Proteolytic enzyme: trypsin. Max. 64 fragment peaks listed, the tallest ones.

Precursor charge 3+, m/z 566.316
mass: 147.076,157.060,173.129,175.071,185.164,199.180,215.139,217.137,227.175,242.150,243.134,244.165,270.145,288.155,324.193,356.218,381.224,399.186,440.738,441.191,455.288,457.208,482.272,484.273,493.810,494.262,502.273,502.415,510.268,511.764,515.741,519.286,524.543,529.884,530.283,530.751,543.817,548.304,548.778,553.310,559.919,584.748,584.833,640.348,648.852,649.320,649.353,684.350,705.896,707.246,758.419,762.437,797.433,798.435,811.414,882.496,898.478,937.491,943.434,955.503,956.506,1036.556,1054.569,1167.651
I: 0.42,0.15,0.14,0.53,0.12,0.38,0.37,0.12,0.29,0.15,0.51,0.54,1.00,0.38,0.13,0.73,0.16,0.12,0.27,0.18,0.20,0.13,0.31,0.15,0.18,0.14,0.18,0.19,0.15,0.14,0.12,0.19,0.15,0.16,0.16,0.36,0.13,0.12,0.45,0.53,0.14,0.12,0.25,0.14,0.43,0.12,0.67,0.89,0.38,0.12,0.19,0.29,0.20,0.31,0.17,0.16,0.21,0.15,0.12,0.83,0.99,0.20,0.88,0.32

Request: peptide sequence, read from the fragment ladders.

The precursor appears at m/z 566.316 with charge 3+; its neutral mass is 1695.926 Da.

From a start of water plus a proton (19.018), the y ions read from the C-terminal end:
y2 244.165: +225.147 = a gap, perhaps K + P
y3 381.224: +137.059 = H
y4 482.272: +101.048 = T
y5 553.310: +71.038 = A
y6 684.350: +131.040 = M
y7 797.433: +113.083 = L/I
y8 898.478: +101.045 = T
y9 955.503: +57.025 = G
y10 1054.569: +99.066 = V
y11 1167.651: +113.082 = L/I
End of the y ladder to MH+: 529.28 = an unread stretch

From a start of one proton (1.007), the b ions read from the N-terminal end:
b2 175.071: +174.064 = maybe S + S
b3 288.155: +113.084 = L/I
b5 530.283: +242.128 = a gap, perhaps E + L/I, or K + N

These singly charged ions give only part of the sequence: [174.064 Da]L[242.128 Da]LVGTLMATH[225.147 Da]. L stands for leucine or isoleucine, which have the same mass.

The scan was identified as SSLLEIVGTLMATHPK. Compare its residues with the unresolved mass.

174.064: SS, 174.064 by calculation
242.128: LE, 242.127 by calculation
225.147: PK, 225.148 by calculation
Whole peptide: calculated 1695.923 Da, measured 1695.926.

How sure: confident, 99%
Labelled peaks: b3-18 = 270.15, y9 13C = 956.51, y6 = 684.35, y10 = 1054.57, y9 = 955.50, internal LLE = 356.22, y12^2 13C = 649.35, y2 = 244.17, y5 = 553.31, b2 = 175.07, internal LE = 243.13, y12^2 = 648.85, a2 = 147.08, internal LL-28 = 199.18, b3 = 288.16, internal TL = 215.14, y11 = 1167.65, y4 = 482.27, internal LL = 227.18, y8-18^2 = 440.74, y8 = 898.48, internal LEIV = 455.29, y7 = 797.43, y10-18 = 1036.56, internal MATH = 441.19, b5 = 530.28, b9-18 = 882.50, y3 = 381.22, b2-18 = 157.06, y9-18 = 937.49